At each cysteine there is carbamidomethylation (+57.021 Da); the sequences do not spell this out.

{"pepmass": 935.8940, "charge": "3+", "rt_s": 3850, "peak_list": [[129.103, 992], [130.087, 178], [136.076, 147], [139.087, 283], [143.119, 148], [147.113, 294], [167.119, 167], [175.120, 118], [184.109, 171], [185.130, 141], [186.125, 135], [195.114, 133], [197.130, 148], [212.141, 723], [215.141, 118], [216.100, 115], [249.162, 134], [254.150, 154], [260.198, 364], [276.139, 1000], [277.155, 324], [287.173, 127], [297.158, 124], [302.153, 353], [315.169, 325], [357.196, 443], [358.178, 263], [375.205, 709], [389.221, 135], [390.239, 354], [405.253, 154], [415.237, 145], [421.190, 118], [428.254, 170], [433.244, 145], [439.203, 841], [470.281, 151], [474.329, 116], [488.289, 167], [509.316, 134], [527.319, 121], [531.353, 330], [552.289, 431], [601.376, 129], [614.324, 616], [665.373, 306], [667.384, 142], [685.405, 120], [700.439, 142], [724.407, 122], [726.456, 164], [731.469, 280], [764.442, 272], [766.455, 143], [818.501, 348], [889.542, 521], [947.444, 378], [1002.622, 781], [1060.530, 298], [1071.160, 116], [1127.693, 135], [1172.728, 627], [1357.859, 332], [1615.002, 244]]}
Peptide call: M[+15.9949]KYILVTGGVISGIGKGIIASSIGTILK (99%)
Modified residues: oxidation on M1 | Molecular formula: C128H225N31O36S | Monoisotopic mass: 2804.6449 Da | Share of listed intensity explained: 71% | Measured neutral mass: 2804.660 Da | Residues the ladder does not order: M1-K2, G8-I11, S12-I14, G15-K16, G17-I18, S22-I23, T25-I26
Labelled peaks:
- y1-H2O, 129.103
- y1-NH3, 130.087
- Imm-Y, 136.076
- y1, 147.113
- int. IA, 185.130
- int. GK, 186.125
- int. TI-H2O, 197.130
- b2-CH4SO, 212.141
- int. TI, 215.141
- int. TGG, 216.100
- int. YI-CO, 249.162
- y2, 260.198
- b2, 276.139
- int. YI, 277.155
- int. VTGG, 315.169
- b3-CH4SO, 375.205
- int. YIL, 390.239
- int. KYI, 405.253
- b3-H2O, 421.190
- b7²⁺, 433.244
- b3, 439.203
- y4, 474.329
- b4-CH4SO, 488.289
- y5, 531.353
- b4, 552.289
- b5-CH4SO, 601.376
- b5, 665.373
- b6-CH4SO, 700.439
- y7, 731.469
- b6, 764.442
- y8, 818.501
- y9, 889.542
- y10, 1002.622
- y23²⁺, 1071.160
- y24²⁺, 1127.693
- y12, 1172.728
- y14, 1357.859
- y17, 1615.002

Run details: The biological material was derived from Homo sapiens. Digestion of the proteins employed trypsin. The fragmentation method was HCD.